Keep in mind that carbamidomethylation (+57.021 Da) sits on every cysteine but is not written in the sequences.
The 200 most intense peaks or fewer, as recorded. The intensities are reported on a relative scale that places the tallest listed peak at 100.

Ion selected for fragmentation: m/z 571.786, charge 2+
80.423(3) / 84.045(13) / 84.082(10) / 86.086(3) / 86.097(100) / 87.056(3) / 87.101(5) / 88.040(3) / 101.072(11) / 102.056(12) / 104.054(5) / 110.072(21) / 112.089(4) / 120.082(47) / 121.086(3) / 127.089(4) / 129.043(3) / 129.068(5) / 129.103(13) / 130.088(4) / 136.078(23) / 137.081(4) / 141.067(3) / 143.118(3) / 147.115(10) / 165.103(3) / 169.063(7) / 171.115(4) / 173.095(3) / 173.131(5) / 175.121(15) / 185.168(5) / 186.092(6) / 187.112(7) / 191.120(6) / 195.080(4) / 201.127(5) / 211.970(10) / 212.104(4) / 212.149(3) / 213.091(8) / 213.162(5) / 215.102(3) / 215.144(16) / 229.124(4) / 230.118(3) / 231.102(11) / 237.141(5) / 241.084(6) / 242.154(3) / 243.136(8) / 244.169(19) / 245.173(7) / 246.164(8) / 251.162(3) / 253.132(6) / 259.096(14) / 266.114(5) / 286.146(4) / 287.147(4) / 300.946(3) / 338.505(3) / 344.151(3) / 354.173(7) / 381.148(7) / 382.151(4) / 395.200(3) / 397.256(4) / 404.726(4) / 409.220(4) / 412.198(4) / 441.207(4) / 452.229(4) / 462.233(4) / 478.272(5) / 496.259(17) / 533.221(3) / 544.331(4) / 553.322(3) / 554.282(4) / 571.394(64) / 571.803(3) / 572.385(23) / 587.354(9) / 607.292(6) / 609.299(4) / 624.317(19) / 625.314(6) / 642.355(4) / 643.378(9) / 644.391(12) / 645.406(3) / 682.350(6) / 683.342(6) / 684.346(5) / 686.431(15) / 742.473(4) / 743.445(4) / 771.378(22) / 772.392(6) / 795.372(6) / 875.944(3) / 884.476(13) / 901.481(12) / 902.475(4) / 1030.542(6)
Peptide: EELFQSSFR
Posterior probability: 99%
Modified residues: none
Elemental formula: C51H75N13O17
Theoretical neutral mass: 1141.5404 Da
Matched intensity: 36%
Backbone bonds with an ion: 6 of 8
Protein: DNA-dependent protein kinase catalytic subunit (PRKDC, P78527)
Residues: 1775-1783
Taxon: Homo sapiens
Termini: one end was not made by the enzyme
Order not fixed by the main ion series: S7-F8
What each peak is: 86.097 is imm(L/I) | 120.082 is imm(F) | 771.378 is y6 | 624.317 is y5 | 496.259 is y4 | 175.121 is y1 | 259.096 is b2 | 884.476 is y7 | 84.045 is imm(E-H2O) | 102.056 is a1 | 101.072 is imm(Q) | 231.102 is a2 | 354.173 is b3-H2O | 241.084 is b2-H2O | 607.292 is y5-NH3 | 87.101 is imm(L/I) isotope | 112.089 is imm(R-NH3) | 409.220 is y3 | 121.086 is imm(F) isotope

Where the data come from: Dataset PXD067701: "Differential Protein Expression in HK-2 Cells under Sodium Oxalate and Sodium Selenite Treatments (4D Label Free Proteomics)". The sample was taken from Homo sapiens. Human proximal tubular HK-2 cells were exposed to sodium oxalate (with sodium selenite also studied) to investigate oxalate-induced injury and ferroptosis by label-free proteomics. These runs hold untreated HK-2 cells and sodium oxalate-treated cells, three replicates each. Experimental condition: strain: HK-2; material: cells. Cleavage enzyme: trypsin. Instrument used: Q Exactive. Fragmentation used: HCD.